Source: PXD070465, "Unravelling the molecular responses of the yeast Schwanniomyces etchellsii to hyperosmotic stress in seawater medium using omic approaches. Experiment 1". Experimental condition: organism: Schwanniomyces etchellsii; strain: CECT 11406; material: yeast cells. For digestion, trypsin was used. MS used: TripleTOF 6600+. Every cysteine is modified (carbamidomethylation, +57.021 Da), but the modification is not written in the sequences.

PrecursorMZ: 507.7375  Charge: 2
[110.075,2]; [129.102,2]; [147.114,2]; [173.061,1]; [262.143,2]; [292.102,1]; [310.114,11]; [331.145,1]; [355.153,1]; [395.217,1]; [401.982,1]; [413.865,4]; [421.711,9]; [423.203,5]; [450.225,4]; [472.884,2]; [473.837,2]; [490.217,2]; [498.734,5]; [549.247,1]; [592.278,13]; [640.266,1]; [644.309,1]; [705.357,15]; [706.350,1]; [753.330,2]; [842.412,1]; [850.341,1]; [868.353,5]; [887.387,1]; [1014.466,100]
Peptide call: DGHIGCIDK
ID confidence: 99%
Mods: only the fixed ones | Explained intensity: 90%
Ions assigned: y1-H2O 129.102, y1 147.114, y2 262.143, b3-H2O 292.102, b3 310.114, internal IGC 331.145, y7²⁺ 421.711, b4 423.203, y8²⁺ 450.225, precursor-H2O²⁺ 498.734, y5 592.278, y6 705.357, b7 753.330, y7 842.412, b8-H2O 850.341, b8 868.353, precursor 1014.466